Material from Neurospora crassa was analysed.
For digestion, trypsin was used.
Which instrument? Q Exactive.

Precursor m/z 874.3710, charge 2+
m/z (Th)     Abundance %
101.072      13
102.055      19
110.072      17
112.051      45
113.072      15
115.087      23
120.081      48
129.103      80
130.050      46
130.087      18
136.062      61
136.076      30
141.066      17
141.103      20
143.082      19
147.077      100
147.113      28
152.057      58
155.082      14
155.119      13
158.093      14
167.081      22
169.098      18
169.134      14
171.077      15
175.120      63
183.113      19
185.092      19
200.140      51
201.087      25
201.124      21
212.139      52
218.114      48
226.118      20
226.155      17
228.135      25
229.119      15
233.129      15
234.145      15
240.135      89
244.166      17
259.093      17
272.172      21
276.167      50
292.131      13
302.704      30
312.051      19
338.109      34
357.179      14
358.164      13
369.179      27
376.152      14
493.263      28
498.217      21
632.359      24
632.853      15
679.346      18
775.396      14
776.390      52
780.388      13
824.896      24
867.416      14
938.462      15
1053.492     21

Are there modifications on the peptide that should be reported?
Yes - phosphorylation on S1.

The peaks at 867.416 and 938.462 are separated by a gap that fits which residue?
Peak-to-peak difference 71.046; matches alanine (A), residue mass 71.037.

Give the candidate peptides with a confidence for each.
S[Phospho]AVEEVDASTWGSTTK - 99%

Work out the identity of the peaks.
Imm-E 102.055 | y1-H2O+ 129.103 | y1-NH3+ 130.087 | b2-H3PO4+ 141.066 | y1+ 147.113 | b3-H3PO4+ 240.135 | b3+ 338.109 | b4-H3PO4+ 369.179 | y5+ 493.263 | b5-H3PO4+ 498.217 | y6+ 679.346 | y7+ 780.388 | y8+ 867.416 | y9+ 938.462 | y10+ 1053.492